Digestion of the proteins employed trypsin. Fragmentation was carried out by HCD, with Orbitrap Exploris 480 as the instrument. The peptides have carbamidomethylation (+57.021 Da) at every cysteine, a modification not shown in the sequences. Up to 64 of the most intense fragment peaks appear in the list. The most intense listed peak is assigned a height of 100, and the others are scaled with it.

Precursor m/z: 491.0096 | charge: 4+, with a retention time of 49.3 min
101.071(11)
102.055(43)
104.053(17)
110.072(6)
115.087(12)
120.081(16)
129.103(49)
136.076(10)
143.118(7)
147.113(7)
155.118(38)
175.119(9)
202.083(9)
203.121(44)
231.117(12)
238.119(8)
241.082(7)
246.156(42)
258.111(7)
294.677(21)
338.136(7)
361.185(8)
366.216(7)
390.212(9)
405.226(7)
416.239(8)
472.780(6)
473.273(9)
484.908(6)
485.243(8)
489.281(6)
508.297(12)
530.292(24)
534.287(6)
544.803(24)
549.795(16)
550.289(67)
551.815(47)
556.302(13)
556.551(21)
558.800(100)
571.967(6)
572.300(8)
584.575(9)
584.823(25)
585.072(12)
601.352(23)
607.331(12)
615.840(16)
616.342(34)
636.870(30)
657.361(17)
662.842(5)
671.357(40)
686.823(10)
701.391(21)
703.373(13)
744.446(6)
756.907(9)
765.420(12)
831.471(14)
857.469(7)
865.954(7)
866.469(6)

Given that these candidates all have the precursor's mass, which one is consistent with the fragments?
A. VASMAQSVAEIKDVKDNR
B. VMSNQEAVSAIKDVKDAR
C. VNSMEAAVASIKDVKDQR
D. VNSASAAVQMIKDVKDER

Select B (VMSNQEAVSAIKDVKDAR).

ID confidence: 99%
Assigned peaks: 551.82 -> y10^2, 203.12 -> a2, 102.06 -> imm E, 246.16 -> y2, 636.87 -> y12^2, 601.35 -> y11^2, 701.39 -> y13^2, 294.68 -> y5^2, 104.05 -> imm M, 831.47 -> y7, 703.37 -> y6, 231.12 -> b2, 508.30 -> y9^2, 765.42 -> y14^2, 101.07 -> imm Q, 175.12 -> y1, 756.91 -> y14-NH3^2, 361.19 -> y3, 416.24 -> y7^2, 865.95 -> y16^2, 534.29 -> b15^3, 489.28 -> y4, 472.78 -> y8^2